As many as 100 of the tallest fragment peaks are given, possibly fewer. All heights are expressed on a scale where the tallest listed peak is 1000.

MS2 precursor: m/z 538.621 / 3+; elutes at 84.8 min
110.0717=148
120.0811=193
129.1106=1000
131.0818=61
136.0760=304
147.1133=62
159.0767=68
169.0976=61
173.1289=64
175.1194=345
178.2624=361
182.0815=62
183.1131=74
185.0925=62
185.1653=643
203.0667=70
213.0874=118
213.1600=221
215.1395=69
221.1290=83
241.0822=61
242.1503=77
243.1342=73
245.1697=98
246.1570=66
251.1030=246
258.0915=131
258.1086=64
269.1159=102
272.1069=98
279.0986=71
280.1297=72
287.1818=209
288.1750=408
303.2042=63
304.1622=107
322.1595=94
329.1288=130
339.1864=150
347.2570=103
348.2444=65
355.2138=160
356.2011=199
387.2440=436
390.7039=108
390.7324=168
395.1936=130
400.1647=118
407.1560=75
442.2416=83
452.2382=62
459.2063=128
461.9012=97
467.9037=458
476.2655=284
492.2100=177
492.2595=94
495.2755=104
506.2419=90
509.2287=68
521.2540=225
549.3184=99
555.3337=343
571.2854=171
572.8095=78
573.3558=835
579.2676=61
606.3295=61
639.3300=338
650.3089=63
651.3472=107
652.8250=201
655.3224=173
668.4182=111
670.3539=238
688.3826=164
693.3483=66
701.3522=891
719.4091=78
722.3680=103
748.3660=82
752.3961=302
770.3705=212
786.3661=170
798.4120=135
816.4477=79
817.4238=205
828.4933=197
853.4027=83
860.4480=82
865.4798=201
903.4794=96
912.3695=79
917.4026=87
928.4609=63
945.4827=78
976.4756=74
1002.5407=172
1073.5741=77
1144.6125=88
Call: VLPC(cam)AAHLTGQYGVK - 0.99
Formula: C72H116N20O20S | Theoretical neutral mass: 1612.8395 Da | Source protein: Malate dehydrogenase (mdh, Q2K3E9) | Position in protein: 253-267 | Organism: Rhizobium etli | Measured neutral mass: 1612.841 Da | Order not shown by the fragments: V1-L2, G10-Y12, G13-V14
What each peak is: y1 +K 147.1133, y3 +GV 303.2042, y6 +GQY 651.3472, y7 +T 752.3961, y8 +L 865.4798, y9 +H 1002.5407, y10 +A 1073.5741, y11 +A 1144.6125, y11++ 572.8095, y12++ +C(cam) 652.8250, y13++ +P 701.3522, y13+++ 467.9037, b2 +VL 213.1600, b4-H2O 452.2382, a2 185.1653, int. PC(cam)A 329.1288, int. PC(cam)AA 400.1647, int. PC(cam)AAHL 650.3089, imm H 110.0717, imm Y 136.0760

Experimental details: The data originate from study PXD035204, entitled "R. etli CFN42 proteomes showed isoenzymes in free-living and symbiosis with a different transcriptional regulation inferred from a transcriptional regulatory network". The sample comes from Rhizobium etli CFN 42. Experimental condition: strain: CFN42; material: free-living cells; setting: free-living culture; time: 6 h growth; medium: minimal medium with ammonium chloride and succinate. Digestion was done with trypsin. Peptides were fragmented with HCD and the spectra were recorded on LTQ.